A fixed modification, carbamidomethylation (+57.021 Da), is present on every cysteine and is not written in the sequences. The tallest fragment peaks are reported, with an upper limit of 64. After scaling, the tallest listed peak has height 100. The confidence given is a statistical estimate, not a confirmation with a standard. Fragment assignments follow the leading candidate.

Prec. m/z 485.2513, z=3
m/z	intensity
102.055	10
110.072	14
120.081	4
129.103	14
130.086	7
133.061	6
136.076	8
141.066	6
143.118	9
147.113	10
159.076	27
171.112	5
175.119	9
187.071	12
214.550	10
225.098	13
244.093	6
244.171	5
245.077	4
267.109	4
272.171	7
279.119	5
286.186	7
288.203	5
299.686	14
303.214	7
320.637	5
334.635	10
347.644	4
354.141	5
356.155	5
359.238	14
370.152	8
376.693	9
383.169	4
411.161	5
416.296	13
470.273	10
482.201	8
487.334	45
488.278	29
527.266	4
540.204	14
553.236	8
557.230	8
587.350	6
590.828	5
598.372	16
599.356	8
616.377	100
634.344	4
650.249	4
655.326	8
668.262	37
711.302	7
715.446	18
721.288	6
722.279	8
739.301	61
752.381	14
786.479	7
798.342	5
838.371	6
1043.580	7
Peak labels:
147.113 → y1 +K
303.214 → y2 +R
416.296 → y3 +I
487.334 → y4 +A
244.171 → y4 2+
616.377 → y5 +E
715.446 → y6 +V
786.479 → y7 +A
1043.580 → y9 +EQ
590.828 → y10 2+ +H
634.344 → y11 2+ +S
187.071 → b2 +DA
411.161 → b4 +SH
540.204 → b5 +E
668.262 → b6 +Q
334.635 → b6 2+
739.301 → b7 +A
370.152 → b7 2+
838.371 → b8 +V
129.103 → y1-H2O
130.086 → y1-NH3
286.186 → y2-NH3
598.372 → y5-H2O
599.356 → y5-NH3
299.686 → y5-H2O 2+
650.249 → b6-H2O
721.288 → b7-H2O
722.279 → b7-NH3
159.076 → a2
383.169 → a4
711.302 → a7
143.118 → int AV-CO
171.112 → int AV
225.098 → int SH
267.109 → int HE
354.141 → int SHE
470.273 → int EAIR
482.201 → int SHEQ
102.055 → E immonium
110.072 → H immonium
Possible peptides:
* DASHEQAVEAIRK: 0.99
Elemental formula: C60H100N20O22 | Monoisotopic mass: 1452.7321 Da | Intensity explained: 75% | Bond coverage: 11 of 12 | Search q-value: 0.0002 | Order taken from the database: D1-A2

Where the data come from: The study's record names Bos taurus and Mus musculus. Experimental condition: material: retina serial section; section number: 5. Protein cleavage by trypsin. Fragmentation was carried out by HCD, with Q Exactive HF as the instrument.